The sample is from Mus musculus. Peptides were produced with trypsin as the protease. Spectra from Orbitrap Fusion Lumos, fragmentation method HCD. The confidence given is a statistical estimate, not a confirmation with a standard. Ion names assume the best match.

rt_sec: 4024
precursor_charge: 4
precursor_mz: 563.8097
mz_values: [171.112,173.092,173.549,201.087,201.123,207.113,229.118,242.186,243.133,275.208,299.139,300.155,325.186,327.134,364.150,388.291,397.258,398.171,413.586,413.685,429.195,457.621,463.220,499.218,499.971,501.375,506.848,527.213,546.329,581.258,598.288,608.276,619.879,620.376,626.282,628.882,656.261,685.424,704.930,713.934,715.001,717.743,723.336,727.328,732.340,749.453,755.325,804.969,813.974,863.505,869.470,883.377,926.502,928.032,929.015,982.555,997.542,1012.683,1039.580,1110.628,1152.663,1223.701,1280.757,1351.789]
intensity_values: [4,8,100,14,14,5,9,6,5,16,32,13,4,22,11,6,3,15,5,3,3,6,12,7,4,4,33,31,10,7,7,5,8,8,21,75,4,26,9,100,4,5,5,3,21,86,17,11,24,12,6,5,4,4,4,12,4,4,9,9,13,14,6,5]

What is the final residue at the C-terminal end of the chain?
That is lysine (K).

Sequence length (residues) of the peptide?
The peptide is 19 residues long.

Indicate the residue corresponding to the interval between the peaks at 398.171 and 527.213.
Observed difference: 129.042. Matching residue: glutamate (E). Residue mass: 129.043.

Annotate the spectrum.
y2	275.21
y3	388.29
y4	501.38
y8	1012.68
y8^2+	506.85
y10^2+	628.88
y11^2+	685.42
y12^2+	713.93
y13^2+	749.45
y13^3+	499.97
y14^2+	813.97
y15^2+	863.51
y16^2+	928.03
b2	327.13
b3	398.17
b4	527.21
b5	626.28
b6	755.33
b8	883.38
y10-18^2+	619.88
y12-18^2+	704.93
y14-18^2+	804.97
b5-18	608.28
a2	299.14
a4	499.22
a5	598.29
a6	727.33
internal-GI	171.11
internal-AE-28	173.09
internal-AE	201.09
internal-EV-28	201.12
internal-EV	229.12
internal-LK	242.19
internal-IE	243.13
internal-AEV	300.16
internal-YAE	364.15
internal-AEVE	429.20
internal-YAEV	463.22
y10-18^2+ isotope	620.38

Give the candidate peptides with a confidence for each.
* YYAEVEAGIEDLRELLLKK (99%)

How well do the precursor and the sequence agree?
Computed m/z 563.8098, giving -0.1 ppm error.

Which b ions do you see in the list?
b2, b3, b4, b5, b6 and b8.

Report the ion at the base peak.
It is y12^2+ at m/z 713.934: the last 12 residues (GIEDLRELLLKK), charge 2+.

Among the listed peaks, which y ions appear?
y2, y3, y4, y8, y10, y11, y12, y13, y14, y15 and y16.